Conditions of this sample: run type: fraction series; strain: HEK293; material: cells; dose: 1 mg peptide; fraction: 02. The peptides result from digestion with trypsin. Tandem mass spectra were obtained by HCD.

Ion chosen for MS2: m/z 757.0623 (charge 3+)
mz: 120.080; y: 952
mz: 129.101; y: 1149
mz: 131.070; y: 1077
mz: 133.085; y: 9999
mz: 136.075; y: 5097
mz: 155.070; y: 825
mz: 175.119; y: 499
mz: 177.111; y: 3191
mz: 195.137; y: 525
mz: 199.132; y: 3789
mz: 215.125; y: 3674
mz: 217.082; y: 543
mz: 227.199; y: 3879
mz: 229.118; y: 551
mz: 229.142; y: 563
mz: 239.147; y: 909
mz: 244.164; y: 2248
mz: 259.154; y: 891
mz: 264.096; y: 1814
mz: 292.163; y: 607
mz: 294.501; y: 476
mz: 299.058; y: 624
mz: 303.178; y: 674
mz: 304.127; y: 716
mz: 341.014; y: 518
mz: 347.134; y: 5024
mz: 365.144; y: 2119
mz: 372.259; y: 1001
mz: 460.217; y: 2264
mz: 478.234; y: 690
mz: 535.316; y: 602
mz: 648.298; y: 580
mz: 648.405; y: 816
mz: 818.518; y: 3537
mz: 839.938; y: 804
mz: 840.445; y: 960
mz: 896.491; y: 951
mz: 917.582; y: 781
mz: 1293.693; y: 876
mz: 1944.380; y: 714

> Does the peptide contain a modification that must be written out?
Yes. Mods: carbamylation on the N-terminus.

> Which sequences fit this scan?
[+43.0058]-GYTLLSEGIDEMVGIIYKPK
Confidence in the match: 99%
Next best: none close

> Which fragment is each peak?
y(1)-H2O (129.101), imm. Y (136.075), int SE (217.082), int ID (229.118), y(2) (244.164), b(2) (264.096), int YK (292.163), b(3)-H2O (347.134), b(3) (365.144), y(3) (372.259), b(4)-H2O (460.217), b(4) (478.234), y(4) (535.316), y(5) (648.405), y(7) (818.518), y(15)²⁺ (839.938), y(15)²⁺ M+1 (840.445), y(16)²⁺ (896.491), y(8) (917.582)